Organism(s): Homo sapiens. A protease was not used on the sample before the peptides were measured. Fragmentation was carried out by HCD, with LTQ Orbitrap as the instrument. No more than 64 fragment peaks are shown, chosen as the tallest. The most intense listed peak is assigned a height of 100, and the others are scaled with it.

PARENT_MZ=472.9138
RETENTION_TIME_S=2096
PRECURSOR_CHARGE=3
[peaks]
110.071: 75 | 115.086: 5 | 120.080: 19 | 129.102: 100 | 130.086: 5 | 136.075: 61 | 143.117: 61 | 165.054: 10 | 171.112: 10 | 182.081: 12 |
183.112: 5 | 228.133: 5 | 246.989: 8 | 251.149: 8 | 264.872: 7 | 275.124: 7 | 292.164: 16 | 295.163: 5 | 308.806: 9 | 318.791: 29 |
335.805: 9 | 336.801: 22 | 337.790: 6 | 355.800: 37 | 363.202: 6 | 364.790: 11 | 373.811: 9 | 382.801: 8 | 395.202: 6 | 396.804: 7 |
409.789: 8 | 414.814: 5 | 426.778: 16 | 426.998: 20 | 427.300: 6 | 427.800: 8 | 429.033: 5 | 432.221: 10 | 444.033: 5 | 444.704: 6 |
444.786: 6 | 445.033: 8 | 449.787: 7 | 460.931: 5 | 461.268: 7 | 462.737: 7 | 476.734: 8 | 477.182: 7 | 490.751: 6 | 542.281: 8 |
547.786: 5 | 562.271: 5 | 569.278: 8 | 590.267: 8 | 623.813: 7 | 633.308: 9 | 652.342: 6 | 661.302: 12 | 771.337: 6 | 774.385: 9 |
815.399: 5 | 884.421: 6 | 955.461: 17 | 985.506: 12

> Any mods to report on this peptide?
Modifications to report: none.

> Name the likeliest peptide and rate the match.
AVYKALSDHHIY, 0.99

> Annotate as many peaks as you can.
immonium H (110.071), immonium Y (136.075), a2 (143.117), b2 (171.112), y1 (182.081), y2 (295.163), internal YKA (363.202), y3 (432.221), internal SDHH (477.182), y9++ (542.281), y4 (569.278), y10++ (623.813), y6 (771.337), y7 (884.421), y8 (955.461), b9 (985.506)

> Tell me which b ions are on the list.
b2 and b9.

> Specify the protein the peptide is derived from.
Fructose-bisphosphate aldolase A (ALDOA, P04075), residues 212 to 223.

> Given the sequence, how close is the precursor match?
Calculation gives m/z 472.9139, hence an error of -0.1 ppm.